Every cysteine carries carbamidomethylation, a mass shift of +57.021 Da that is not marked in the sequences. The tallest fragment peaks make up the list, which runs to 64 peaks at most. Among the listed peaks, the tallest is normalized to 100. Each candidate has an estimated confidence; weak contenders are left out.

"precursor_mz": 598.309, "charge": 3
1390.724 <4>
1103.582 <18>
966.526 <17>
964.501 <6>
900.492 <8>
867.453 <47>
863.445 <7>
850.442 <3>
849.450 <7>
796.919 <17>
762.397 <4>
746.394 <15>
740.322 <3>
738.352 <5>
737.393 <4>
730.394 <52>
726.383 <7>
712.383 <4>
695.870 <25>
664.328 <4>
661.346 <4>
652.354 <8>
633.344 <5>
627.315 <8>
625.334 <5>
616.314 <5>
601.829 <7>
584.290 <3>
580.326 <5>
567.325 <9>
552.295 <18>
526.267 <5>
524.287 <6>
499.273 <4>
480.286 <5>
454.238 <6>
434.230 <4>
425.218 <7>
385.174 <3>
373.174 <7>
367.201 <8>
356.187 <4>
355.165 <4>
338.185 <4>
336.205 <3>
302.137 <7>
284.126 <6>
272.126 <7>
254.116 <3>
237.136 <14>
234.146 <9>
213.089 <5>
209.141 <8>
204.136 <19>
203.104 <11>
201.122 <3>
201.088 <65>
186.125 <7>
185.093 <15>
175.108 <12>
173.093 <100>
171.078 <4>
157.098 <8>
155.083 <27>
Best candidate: AETTSTVHVHPH[Oxidation]LYGK (fairly confident)
Mods: oxidation on H12
Elemental formula: C79H121N23O25
Calculated mass: 1791.8904 Da
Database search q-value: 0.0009
Residues whose order the peaks leave open: A1-E2, G15-K16
Annotation: 173.093 (a_2) | 201.088 (b_2) | 730.394 (y_6) | 867.453 (y_7) | 695.870 (y_12++) | 204.136 (y_2) | 1103.582 (y_9) | 552.295 (y_9++) | 796.919 (y_14++) | 966.526 (y_8) | 746.394 (y_13++) | 185.093 (internal TT-H2O) | 237.136 (internal VH) | 175.108 (internal TT-CO) | 203.104 (internal TT) | 209.141 (internal VH-CO) | 367.201 (y_3) | 652.354 (y_11++) | 601.829 (y_10++) | 186.125 (y_2-H2O) | 425.218 (internal STVH) | 302.137 (b_3) | 284.126 (b_3-H2O) | 633.344 (y_5) | 480.286 (y_4) | 616.314 (y_5-NH3) | 338.185 (internal TVH) | 434.230 (y_7++) | 1390.724 (y_12) | 737.393 (y_13-H2O++) | 336.205 (internal VHV) | 385.174 (b_4-H2O) | 584.290 (internal PH[Oxidation]LYG)

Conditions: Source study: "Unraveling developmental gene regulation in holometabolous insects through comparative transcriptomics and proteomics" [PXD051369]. The sample derives from Bombyx mori. Sample conditions: material: whole animal; time: egg, freshly laid (white); stage: egg. Digested with trypsin. The mass spectrometer used was Orbitrap Exploris 480, with HCD as the fragmentation method.